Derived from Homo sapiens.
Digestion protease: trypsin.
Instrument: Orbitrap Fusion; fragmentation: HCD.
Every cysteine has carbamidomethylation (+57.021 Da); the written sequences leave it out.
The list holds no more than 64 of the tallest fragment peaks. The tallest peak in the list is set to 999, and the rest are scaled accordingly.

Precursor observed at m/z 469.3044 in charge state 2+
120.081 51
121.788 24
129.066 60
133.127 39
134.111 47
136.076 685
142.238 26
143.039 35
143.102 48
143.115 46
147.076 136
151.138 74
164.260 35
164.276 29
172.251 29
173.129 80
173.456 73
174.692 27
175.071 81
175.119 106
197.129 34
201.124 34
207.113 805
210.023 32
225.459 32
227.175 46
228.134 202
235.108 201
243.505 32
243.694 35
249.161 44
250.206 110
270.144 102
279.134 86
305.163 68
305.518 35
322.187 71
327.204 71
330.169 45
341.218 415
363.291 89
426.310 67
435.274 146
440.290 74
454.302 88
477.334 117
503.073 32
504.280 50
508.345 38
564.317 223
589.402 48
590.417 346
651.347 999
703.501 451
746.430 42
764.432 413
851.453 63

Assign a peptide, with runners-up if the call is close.
AYILNLVK[Label:2H(4)]
Reliability: 99%
Other possibilities: none close

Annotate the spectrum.
151.138 y1, 250.206 y2, 363.291 y3, 477.334 y4, 590.417 y5, 703.501 y6, 235.108 b2, 133.127 y1-H2O, 134.111 y1-NH3, 207.113 a2, 327.204 internal NLV, 341.218 internal ILN, 440.290 internal LNLV, 454.302 internal ILNL, 504.280 internal YILN, 136.076 imm. Y

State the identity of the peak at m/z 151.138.
The signal at m/z 151.138 corresponds to y1, namely the last residue (K), charge 1+.

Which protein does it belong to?
T-complex protein 1 subunit delta (CCT4, P50991), residues 281 to 288.

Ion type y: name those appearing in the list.
y1, y2, y3, y4, y5 and y6.

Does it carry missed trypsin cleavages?
There are none.